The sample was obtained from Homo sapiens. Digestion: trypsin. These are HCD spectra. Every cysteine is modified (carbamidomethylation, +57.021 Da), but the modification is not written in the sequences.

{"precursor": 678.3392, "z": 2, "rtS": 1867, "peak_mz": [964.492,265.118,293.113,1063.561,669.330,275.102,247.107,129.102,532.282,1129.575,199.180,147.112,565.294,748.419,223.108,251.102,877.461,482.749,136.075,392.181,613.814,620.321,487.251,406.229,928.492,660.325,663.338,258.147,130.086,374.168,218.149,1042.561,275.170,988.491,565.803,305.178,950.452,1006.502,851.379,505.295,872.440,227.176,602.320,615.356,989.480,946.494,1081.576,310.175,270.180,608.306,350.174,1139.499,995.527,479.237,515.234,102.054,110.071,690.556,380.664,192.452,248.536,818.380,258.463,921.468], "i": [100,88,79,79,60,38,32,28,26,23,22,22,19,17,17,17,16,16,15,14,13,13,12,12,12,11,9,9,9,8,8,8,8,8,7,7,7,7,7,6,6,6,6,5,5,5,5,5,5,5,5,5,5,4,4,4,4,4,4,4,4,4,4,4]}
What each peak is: 102.054 (a1); 129.102 (y1-H2O); 130.086 (y1-NH3); 136.075 (imm. Y); 147.112 (y1); 218.149 (y2); 258.147 (int EK); 265.118 (a2); 275.102 (b2-H2O); 293.113 (b2); 305.178 (y3); 374.168 (b3-H2O); 392.181 (b3); 406.229 (y4); 482.749 (y9^2); 505.295 (y5); 532.282 (y10^2); 602.320 (y6-H2O); 613.814 (y11^2); 620.321 (y6); 669.330 (precursor-H2O^2); 748.419 (y7); 851.379 (b7); 877.461 (y8); 946.494 (y9-H2O); 950.452 (b8); 964.492 (y9); 1063.561 (y10)
Top candidate: (ac)-SYVSEKDVTSAK - confident
Modifications: acetylation on the N-terminus
Formula: C58H94N14O23
Source protein: Leucine-rich PPR motif-containing protein, mitochondrial (LRPPRC, P42704)
Position in protein: 1327-1338
Stretches of unproven order: none